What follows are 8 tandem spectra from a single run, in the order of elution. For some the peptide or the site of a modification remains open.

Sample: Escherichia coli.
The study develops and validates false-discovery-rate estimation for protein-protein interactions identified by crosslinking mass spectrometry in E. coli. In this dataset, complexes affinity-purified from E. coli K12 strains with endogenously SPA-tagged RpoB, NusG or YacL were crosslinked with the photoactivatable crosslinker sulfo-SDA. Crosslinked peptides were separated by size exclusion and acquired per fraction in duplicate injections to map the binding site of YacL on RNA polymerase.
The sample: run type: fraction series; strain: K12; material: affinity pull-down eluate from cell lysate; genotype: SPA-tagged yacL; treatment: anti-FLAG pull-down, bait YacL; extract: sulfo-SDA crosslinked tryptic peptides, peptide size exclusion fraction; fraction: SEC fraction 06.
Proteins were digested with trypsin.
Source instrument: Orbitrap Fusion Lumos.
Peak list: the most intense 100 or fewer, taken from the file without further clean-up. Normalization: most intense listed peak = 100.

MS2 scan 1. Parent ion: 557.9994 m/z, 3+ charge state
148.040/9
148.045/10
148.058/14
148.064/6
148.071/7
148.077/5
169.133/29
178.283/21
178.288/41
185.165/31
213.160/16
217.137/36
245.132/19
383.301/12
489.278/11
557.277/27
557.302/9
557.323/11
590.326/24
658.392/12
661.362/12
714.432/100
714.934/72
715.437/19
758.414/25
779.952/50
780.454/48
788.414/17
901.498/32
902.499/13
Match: no reliable match

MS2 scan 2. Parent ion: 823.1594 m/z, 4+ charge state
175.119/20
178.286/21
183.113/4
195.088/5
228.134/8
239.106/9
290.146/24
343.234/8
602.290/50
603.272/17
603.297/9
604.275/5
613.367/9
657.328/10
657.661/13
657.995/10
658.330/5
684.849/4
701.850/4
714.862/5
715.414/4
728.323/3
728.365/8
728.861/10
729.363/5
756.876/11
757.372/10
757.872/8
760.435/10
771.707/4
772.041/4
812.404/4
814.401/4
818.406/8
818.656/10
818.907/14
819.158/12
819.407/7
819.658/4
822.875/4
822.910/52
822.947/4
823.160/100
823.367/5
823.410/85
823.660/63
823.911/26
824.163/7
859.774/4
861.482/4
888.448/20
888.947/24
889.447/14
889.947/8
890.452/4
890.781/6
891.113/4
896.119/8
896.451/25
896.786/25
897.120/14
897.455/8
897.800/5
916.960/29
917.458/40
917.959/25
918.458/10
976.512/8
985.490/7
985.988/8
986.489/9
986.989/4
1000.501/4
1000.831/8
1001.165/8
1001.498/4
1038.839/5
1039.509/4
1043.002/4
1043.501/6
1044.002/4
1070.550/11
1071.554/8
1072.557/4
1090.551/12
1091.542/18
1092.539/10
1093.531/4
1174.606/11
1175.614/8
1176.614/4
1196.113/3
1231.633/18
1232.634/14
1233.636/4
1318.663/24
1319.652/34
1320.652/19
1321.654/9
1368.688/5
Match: no peptide assigned

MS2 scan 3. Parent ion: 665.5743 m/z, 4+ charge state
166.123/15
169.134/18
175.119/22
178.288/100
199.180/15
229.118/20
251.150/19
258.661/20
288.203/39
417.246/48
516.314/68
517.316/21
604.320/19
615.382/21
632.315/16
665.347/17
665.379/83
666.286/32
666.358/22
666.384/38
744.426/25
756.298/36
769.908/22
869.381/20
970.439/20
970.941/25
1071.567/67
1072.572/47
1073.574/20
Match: none found

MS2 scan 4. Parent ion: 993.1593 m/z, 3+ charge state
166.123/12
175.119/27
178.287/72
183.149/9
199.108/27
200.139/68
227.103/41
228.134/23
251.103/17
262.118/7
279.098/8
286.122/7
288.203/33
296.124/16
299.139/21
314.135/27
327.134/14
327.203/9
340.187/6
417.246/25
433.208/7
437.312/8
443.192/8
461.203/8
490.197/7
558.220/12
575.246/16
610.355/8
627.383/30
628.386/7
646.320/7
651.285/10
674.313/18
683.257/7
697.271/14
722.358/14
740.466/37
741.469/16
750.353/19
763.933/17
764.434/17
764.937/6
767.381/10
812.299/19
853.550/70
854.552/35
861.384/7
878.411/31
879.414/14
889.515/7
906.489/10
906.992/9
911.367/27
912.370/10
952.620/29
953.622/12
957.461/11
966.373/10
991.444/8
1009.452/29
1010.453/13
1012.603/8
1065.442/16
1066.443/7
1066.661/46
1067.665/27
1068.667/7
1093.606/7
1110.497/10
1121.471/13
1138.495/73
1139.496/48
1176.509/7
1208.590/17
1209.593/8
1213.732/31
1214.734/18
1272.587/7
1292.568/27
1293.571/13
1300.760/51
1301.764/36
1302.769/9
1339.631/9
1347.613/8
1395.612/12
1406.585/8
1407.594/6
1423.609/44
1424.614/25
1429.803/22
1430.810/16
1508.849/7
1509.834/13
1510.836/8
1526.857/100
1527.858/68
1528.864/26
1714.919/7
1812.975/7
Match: unidentified

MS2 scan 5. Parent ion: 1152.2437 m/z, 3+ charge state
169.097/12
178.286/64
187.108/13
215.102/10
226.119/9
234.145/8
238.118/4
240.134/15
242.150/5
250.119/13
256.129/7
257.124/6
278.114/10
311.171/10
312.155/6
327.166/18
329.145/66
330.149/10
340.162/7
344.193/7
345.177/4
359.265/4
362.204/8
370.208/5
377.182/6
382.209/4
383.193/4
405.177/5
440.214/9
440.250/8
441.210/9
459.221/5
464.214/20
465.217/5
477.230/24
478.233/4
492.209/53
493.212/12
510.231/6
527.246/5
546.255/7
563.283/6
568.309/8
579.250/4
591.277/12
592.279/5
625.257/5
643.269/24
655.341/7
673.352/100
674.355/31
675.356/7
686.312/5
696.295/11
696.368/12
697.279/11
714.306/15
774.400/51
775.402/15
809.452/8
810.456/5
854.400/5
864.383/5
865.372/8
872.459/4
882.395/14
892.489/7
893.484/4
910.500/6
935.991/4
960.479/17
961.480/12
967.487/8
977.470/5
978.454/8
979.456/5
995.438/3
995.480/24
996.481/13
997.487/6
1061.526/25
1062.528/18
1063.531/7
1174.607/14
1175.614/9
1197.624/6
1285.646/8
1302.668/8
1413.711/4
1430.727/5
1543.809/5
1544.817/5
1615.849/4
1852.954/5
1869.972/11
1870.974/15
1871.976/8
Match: no reliable match

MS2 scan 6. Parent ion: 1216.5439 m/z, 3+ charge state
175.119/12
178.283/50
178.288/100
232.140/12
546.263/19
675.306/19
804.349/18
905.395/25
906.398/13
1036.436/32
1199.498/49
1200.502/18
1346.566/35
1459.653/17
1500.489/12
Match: AALNADC(cam)DGQAGLQELAGNATM(ox)LFYMTEEGQEGR (0.90)
Mass error: +3.4 ppm
Share of listed intensity explained: 62%
Protein's organism: Escherichia coli
Stretches of unproven order: A1-M22, G30-E32
Labelled peaks:
175.12 → y1
232.14 → y2
546.26 → y5
675.31 → y6
804.35 → y7
905.40 → y8
906.40 → y8 13C
1036.44 → y9
1199.50 → y10
1200.50 → y10 13C
1346.57 → y11
1459.65 → y12

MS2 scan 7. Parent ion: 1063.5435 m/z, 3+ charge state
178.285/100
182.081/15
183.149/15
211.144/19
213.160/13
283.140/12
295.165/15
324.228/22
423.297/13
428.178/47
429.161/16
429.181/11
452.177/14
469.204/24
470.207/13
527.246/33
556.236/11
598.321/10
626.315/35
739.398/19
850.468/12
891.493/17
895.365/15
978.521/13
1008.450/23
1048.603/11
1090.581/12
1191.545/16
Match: unassigned

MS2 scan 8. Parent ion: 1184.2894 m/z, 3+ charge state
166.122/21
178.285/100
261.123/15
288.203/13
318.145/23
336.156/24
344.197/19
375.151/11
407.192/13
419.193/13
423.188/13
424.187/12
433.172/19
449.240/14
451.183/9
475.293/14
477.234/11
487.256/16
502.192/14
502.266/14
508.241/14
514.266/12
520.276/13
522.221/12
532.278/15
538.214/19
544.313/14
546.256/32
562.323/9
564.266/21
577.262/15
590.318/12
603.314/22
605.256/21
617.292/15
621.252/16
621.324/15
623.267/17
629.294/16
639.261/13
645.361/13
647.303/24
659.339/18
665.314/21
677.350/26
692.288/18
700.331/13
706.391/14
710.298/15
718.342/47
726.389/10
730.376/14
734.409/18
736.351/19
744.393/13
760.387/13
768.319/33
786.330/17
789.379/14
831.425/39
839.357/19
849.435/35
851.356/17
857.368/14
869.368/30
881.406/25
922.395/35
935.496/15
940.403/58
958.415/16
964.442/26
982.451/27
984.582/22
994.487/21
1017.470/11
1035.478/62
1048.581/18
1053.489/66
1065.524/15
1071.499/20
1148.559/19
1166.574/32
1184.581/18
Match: no reliable match